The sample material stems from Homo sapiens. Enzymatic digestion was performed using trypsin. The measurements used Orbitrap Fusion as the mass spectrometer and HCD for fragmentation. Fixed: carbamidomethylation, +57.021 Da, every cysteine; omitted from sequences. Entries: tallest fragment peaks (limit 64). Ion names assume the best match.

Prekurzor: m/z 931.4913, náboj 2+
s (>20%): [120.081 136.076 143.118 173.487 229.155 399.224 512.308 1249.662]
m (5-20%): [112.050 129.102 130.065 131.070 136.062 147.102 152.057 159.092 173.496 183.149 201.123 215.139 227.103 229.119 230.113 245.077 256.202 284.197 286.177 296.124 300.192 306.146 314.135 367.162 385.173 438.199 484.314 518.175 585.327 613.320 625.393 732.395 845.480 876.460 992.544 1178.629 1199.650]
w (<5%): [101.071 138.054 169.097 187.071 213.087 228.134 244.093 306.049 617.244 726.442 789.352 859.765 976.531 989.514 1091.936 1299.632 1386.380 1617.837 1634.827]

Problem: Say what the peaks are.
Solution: 229.155 y2; 120.081 immonium F; 1249.662 b10; 613.320 y6; 845.480 b7; 296.124 internal PES-H2O; 992.544 b8; 732.395 b6; 159.092 immonium W; 385.173 internal APES; 314.135 internal PES; 1178.629 b9; 585.327 b5; 300.192 y3

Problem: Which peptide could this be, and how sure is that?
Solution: {"KEDLVFIFWAPESAPL": 0.99}

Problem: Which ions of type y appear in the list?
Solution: y2, y3 and y6.

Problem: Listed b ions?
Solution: b5, b6, b7, b8, b9 and b10.

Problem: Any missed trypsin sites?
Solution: Cleavage was missed after K1, for a total of 1.

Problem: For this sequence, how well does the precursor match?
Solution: Taking 931.4904 as the calculated m/z, the error equals +1.0 ppm.